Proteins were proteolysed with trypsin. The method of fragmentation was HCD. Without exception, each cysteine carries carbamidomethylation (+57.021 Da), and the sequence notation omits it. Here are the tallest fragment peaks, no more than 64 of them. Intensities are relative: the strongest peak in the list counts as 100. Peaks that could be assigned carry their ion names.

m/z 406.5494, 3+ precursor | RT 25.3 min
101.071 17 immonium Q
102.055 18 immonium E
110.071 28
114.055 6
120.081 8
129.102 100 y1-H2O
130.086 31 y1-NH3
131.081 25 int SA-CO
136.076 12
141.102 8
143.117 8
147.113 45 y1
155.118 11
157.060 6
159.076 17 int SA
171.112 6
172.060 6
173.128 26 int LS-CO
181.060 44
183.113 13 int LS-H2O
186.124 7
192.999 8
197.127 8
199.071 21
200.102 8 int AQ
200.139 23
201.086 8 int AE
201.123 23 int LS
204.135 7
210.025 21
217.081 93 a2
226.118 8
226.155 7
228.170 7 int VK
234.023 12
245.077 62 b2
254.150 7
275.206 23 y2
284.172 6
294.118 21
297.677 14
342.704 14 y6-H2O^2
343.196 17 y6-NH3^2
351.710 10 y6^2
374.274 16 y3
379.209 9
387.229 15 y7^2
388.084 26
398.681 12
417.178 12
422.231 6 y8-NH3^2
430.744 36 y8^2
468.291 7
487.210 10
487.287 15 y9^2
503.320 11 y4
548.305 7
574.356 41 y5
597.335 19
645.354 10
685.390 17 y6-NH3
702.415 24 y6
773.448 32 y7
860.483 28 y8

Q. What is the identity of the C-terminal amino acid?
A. Lysine, written K.

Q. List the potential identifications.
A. {"DELSAQAEVKK": 0.99}

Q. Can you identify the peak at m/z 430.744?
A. m/z 430.744 = y8^2; the last 8 residues (SAQAEVKK), charge 2+.

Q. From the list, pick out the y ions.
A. y1, y2, y3, y4, y5, y6, y7, y8 and y9.